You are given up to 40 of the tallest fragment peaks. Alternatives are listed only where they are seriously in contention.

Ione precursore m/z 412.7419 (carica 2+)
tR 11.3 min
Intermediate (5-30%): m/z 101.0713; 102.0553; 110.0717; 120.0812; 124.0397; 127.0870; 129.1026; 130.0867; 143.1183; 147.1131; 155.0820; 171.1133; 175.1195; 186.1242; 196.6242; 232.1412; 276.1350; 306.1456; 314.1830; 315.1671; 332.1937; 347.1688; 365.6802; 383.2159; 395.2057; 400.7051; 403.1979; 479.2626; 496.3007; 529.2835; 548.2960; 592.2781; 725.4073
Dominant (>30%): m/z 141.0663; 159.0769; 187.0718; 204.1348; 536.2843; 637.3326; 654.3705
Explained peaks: imm. H = 110.0717 | a2 = 143.1183 | b2 = 171.1133 | y1 = 175.1195 | y3 = 383.2159 | y4 = 496.3007 | y6 = 654.3705 | y7 = 725.4073
Shortlist:
1. VASALAHR (75%)
Neutral mass: 823.469 Da

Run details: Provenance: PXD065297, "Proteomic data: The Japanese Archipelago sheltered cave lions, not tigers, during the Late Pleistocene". Recorded for this sample: organism: Panthera tigris; material: bone; setting: modern museum specimen; extract: ammonium bicarbonate extraction, trypsin digestion. enzyme=trypsin. The instrument was Orbitrap Exploris 480, and the fragmentation method was HCD.